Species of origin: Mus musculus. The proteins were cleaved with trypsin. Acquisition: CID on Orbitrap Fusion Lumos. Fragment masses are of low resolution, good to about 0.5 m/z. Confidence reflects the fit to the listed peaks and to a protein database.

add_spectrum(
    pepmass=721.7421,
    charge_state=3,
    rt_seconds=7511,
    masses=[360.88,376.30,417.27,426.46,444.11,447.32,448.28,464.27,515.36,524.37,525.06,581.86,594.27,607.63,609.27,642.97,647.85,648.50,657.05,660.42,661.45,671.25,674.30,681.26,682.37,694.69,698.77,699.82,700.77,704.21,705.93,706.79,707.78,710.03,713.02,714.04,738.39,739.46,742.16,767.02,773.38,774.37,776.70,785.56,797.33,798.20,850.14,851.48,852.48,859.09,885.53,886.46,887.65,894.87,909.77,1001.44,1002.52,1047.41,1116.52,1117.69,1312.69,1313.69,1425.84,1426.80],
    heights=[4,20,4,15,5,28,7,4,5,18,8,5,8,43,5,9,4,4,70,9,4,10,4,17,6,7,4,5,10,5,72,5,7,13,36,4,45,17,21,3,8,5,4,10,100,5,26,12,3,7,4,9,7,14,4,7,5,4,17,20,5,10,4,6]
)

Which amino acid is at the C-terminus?
K (lysine).

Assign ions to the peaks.
  376.30 y1
  426.46 y6^2
  447.32 y2
  448.28 y2 M+1
  464.27 b2
  515.36 y8-H2O^2
  524.37 y8^2
  581.86 y9^2
  594.27 y3
  607.63 b9^2
  647.85 b10-H2O^2
  657.05 b10^2
  660.42 b4
  661.45 b4 M+1
  681.26 y4
  682.37 y4 M+1
  738.39 y5
  739.46 y5 M+1
  742.16 b12^2
  773.38 b5
  774.37 b5 M+1
  785.56 b13^2
  850.14 b14-H2O^2
  851.48 y6
  852.48 y6 M+1
  859.09 b14^2
  885.53 b15-H2O^2
  886.46 b6
  894.87 b15^2
  1001.44 b7
  1002.52 b7 M+1
  1116.52 b8
  1312.69 b10
  1425.84 b11

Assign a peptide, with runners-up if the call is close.
(+229.16)-SFPVLLDDPVLGSM(+15.99)AK(+229.16) 99%

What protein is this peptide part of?
Akr1c20 protein (Akr1c20, Q8VC77), residues 231 to 246.

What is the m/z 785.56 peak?
m/z: 785.56 | Ion: b13^2 | Description: the first 13 residues (SFPVLLDDPVLGS), charge 2+

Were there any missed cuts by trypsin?
None present.